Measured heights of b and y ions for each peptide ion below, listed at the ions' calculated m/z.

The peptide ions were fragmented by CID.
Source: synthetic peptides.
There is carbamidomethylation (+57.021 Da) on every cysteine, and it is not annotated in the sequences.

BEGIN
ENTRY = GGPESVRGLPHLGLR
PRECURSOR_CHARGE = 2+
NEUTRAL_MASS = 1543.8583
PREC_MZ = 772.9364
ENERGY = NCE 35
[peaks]
(288.203,2.1%) [y2]
(341.146,2.1%) [b4]
(342.177,2.1%) [b7++]
(345.224,10.3%) [y3]
(370.688,1.0%) [b8++]
(427.230,4.1%) [b9++]
(428.178,5.2%) [b5]
(458.309,9.3%) [y4]
(475.756,4.1%) [b10++]
(509.817,9.3%) [y9++]
(527.246,5.2%) [b6]
(544.286,27.8%) [b11++]
(559.351,10.3%) [y10++]
(595.367,11.3%) [y5]
(600.828,17.5%) [b12++]
(602.867,100.0%) [y11++]
(629.339,39.2%) [b13++]
(667.389,5.2%) [y12++]
(683.347,32.0%) [b7]
(685.881,30.9%) [b14++]
(692.420,90.7%) [y6]
(715.915,15.5%) [y13++]
(740.369,48.5%) [b8]
(744.426,19.6%) [y14++]
(805.504,12.4%) [y7]
(853.453,56.7%) [b9]
(862.526,82.5%) [y8]
(950.505,4.1%) [b10]
(1018.627,1.0%) [y9]
(1087.564,24.7%) [b11]
(1117.695,3.1%) [y10]
(1200.648,12.4%) [b12]
(1257.670,5.2%) [b13]
(1370.754,24.7%) [b14]
END

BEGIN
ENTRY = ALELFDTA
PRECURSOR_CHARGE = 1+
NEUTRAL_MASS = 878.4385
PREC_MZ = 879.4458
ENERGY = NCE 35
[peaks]
(314.171,2.0%) [b3]
(427.255,12.0%) [b4]
(453.198,4.0%) [y4]
(566.282,9.0%) [y5]
(574.324,26.0%) [b5]
(689.350,39.0%) [b6]
(695.325,7.0%) [y6]
(790.398,100.0%) [b7]
(808.409,4.0%) [y7]
END

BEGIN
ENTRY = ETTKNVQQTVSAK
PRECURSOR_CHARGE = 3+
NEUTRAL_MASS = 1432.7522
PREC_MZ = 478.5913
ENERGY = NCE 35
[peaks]
(147.113,1.0%) [y1]
(218.150,3.0%) [y2]
(253.153,3.0%) [y5++]
(305.182,21.0%) [y3]
(317.182,10.0%) [y6++]
(337.179,5.0%) [b6++]
(381.211,46.0%) [y7++]
(401.209,8.0%) [b7++]
(404.250,20.0%) [y4]
(430.745,100.0%) [y8++]
(465.238,4.0%) [b8++]
(505.298,39.0%) [y5]
(515.762,1.0%) [b9++]
(551.814,10.0%) [y10++]
(565.296,1.0%) [b10++]
(574.283,2.0%) [b5]
(602.338,19.0%) [y11++]
(608.812,1.0%) [b11++]
(633.357,74.0%) [y6]
(644.331,3.0%) [b12++]
(652.862,3.0%) [y12++]
(673.352,4.0%) [b6]
(761.415,18.0%) [y7]
(860.484,1.0%) [y8]
END

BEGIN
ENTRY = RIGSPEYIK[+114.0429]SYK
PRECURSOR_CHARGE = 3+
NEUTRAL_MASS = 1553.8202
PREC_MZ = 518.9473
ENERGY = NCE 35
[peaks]
(199.108,2.0%) [y3++]
(256.153,3.0%) [b5++]
(270.192,2.0%) [b2]
(310.176,13.0%) [y2]
(320.674,12.0%) [b6++]
(327.214,2.0%) [b3]
(376.719,21.0%) [y5++]
(397.208,58.0%) [y3]
(402.206,34.0%) [b7++]
(414.246,32.0%) [b4]
(458.250,42.0%) [y6++]
(458.748,30.0%) [b8++]
(571.298,12.0%) [y8++]
(579.817,23.0%) [b9++]
(614.814,3.0%) [y9++]
(623.333,9.0%) [b10++]
(639.346,92.0%) [y4]
(640.341,100.0%) [b6]
(704.865,9.0%) [b11++]
(752.430,37.0%) [y5]
(803.405,51.0%) [b7]
(915.493,18.0%) [y6]
(916.489,27.0%) [b8]
(1044.536,2.0%) [y7]
END

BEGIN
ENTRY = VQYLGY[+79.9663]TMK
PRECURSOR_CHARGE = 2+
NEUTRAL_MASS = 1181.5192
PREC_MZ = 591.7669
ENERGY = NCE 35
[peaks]
(228.134,27.0%) [b2]
(379.201,3.0%) [y3]
(391.198,45.0%) [b3]
(396.672,1.0%) [y6++]
(478.203,3.0%) [y7++]
(504.282,10.0%) [b4]
(542.233,7.0%) [y8++]
(561.303,2.0%) [b5]
(622.231,3.0%) [y4]
(679.252,39.0%) [y5]
(792.336,60.0%) [y6]
(804.333,2.0%) [b6]
(955.399,100.0%) [y7]
(1036.421,3.0%) [b8]
END